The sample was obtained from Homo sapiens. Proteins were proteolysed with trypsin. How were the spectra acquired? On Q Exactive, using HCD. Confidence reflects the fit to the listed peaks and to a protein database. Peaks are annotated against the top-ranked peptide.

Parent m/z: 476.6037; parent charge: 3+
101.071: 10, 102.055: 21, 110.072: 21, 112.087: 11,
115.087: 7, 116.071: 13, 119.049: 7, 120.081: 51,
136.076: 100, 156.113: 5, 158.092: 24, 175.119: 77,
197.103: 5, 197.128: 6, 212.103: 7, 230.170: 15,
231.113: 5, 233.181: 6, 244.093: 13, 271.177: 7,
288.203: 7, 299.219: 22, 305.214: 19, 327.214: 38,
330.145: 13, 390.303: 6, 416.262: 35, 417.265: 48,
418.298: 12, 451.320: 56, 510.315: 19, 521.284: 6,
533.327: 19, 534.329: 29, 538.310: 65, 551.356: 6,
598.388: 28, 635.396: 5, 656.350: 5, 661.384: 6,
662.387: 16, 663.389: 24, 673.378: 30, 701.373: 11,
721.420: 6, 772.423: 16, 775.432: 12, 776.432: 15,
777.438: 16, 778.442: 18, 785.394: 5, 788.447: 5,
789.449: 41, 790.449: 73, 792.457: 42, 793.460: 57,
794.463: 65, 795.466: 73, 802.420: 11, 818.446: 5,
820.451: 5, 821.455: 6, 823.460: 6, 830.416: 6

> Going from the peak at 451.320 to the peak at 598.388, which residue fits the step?
Gap: 147.068 | Match: phenylalanine (F) | Residue mass: 147.068

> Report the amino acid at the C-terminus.
K (lysine).

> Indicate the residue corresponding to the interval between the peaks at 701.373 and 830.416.
A residue mass of 129.043, that of glutamate (E), matches the observed gap of 129.043.

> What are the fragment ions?
451.320 -> y1 | 598.388 -> y2 | 327.214 -> b3 | 538.310 -> b5 | 701.373 -> b6 | 830.416 -> b7 | 197.103 -> b2-NH3 | 521.284 -> b5-NH3 | 299.219 -> a3 | 510.315 -> a5 | 673.378 -> a6 | 802.420 -> a7 | 102.055 -> imm(E) | 112.087 -> imm(R-NH3) | 120.081 -> imm(F) | 136.076 -> imm(Y) | 305.214 -> cleaved tag

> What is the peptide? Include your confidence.
RGIPNYEFK[TMTpro] 0.99

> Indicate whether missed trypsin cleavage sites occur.
Number missed: 1, directly after R1.

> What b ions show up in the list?
b3, b5, b6 and b7.

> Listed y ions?
y1 and y2.

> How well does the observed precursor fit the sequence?
Computed m/z 476.6037, giving 0.0 ppm error.